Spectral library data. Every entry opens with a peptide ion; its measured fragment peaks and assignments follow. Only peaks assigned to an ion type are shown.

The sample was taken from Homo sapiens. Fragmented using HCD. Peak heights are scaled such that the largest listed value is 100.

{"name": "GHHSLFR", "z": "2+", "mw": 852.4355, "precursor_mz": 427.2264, "peak_list": [[110.07,34,"imm(H)"],[112.09,2,"imm(R-17)"],[120.08,3,"imm(F)"],[158.09,4,"y1-17"],[167.09,33,"a2"],[175.12,30,"y1"],[177.08,2,"b2-18"],[195.09,80,"b2"],[225.10,4,"internal-HS"],[305.16,9,"y2-17"],[314.14,38,"b3-18"],[320.17,2,"internal-HSL-18"],[321.18,12,"y5-18(2+)"],[322.19,3,"y2"],[330.19,17,"y5(2+)"],[338.18,3,"internal-HSL"],[435.27,5,"y3"],[485.25,2,"internal-HSLF"],[522.30,68,"y4"],[641.36,8,"y5-18"],[642.34,13,"y5-17"],[659.36,100,"y5"]]}
Conf.: 99%

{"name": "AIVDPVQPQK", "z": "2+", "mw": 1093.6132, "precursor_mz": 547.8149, "peak_list": [[101.07,3,"imm(Q)"],[129.10,7,"y1-18"],[130.09,5,"y1-17"],[147.11,8,"y1"],[157.13,100,"a2"],[169.13,7,"internal-PV-28"],[185.13,50,"b2"],[187.11,3,"internal-VD-28"],[197.13,5,"internal-PV"],[215.10,7,"internal-VD"],[226.12,14,"internal-QP"],[258.14,3,"y2-17"],[275.17,5,"y2"],[284.20,3,"b3"],[312.16,6,"internal-VDP"],[325.19,16,"internal-PVQ"],[348.71,27,"y6(2+)"],[354.21,4,"y3-18"],[372.22,74,"y3"],[440.21,4,"internal-DPVQ"],[482.27,10,"y4-18"],[483.26,17,"y4-17"],[500.28,8,"y4"],[599.35,6,"y5"],[696.41,52,"y6"],[811.43,20,"y7"],[910.50,15,"y8"]]}
Conf.: 99%

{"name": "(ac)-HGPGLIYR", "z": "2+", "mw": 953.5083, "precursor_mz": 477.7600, "peak_list": [[110.07,67,"imm(H)"],[136.08,14,"imm(Y)"],[152.08,99,"a1"],[155.08,5,"internal-GP"],[158.09,5,"y1-17"],[175.12,25,"y1"],[180.08,85,"b1"],[209.10,3,"a2"],[212.10,3,"internal-GPG"],[219.09,21,"b2-18"],[237.10,25,"b2"],[268.16,6,"internal-PGL"],[321.15,7,"y2-17"],[325.19,5,"internal-GPGL"],[338.18,7,"y2"],[381.25,2,"internal-PGLI"],[434.24,3,"y3-17"],[451.27,5,"y3"],[468.75,39,"parent-18(2+)"],[486.25,6,"b5-18"],[564.35,2,"y4"],[599.33,7,"b6-18"],[621.37,10,"y5"],[718.42,61,"y6"],[758.42,13,"y7-17"],[775.44,100,"y7"]]}
Conf.: 99%